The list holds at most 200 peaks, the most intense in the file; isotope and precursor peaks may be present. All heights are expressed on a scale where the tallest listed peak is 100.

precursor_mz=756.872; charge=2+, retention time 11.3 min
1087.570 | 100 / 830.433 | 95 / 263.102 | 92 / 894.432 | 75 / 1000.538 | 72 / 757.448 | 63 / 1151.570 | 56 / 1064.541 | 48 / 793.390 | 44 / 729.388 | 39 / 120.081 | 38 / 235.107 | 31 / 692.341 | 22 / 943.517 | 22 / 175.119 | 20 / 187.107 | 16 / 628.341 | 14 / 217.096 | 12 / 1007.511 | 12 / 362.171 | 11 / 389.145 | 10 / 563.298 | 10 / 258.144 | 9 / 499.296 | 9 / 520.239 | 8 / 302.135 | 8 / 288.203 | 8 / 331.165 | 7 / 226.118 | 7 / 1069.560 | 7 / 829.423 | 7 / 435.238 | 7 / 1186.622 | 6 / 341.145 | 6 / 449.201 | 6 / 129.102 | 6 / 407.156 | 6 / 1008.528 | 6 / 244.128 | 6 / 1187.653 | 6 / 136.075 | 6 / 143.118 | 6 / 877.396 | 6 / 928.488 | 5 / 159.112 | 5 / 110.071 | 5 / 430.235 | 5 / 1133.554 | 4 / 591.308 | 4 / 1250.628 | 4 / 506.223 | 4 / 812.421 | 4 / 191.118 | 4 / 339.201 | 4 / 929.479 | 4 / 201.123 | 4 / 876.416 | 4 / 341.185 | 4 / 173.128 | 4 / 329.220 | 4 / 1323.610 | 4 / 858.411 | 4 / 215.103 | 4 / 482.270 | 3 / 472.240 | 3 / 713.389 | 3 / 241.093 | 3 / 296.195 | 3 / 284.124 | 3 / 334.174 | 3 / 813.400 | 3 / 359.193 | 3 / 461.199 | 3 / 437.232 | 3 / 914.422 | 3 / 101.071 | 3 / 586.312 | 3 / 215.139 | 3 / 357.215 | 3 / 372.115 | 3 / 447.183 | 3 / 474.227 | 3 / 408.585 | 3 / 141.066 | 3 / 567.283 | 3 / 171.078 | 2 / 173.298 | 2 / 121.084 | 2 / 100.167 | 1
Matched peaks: 175.119 y1 +R, 288.203 y2 +L, 435.238 y3 +M(ox), 563.298 y4 +Q, 692.341 y5 +E, 793.390 y6 +T, 894.432 y7 +T, 1007.511 y8 +L, 1064.541 y9 +G, 1151.570 y10 +S, 1250.628 y11 +V, 263.102 b2 +FD, 362.171 b3 +V, 449.201 b4 +S, 506.223 b5 +G, 499.296 y4-CH4SO, 628.341 y5-CH4SO, 729.388 y6-CH4SO, 830.433 y7-CH4SO, 876.416 y7-H2O, 877.396 y7-NH3, 943.517 y8-CH4SO, 1000.538 y9-CH4SO, 1087.570 y10-CH4SO, 1133.554 y10-H2O, 567.283 y10-H2O(2+), 235.107 a2, 334.174 a3, 159.112 VS-CO internal, 187.107 VS internal, 215.103 DV internal, 215.139 LT internal, 226.118 VSG-H2O internal, 244.128 VSG internal, 258.144 SGL internal, 284.124 DVS-H2O internal, 302.135 DVS internal, 357.215 VSGL internal, 359.193 SGLT internal, 101.071 imm Q, 120.081 imm F, 121.084 imm F M+1
Ranking:
1) FDVSGLTTEQM(ox)LR | 99%
Mods: oxidation on M11; Molecular formula: C64H105N17O23S; Measured neutral mass: 1511.729 Da; Order not shown by the fragments: F1-D2

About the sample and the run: The protease used was trypsin. Note that the instrument was Orbitrap Fusion Lumos.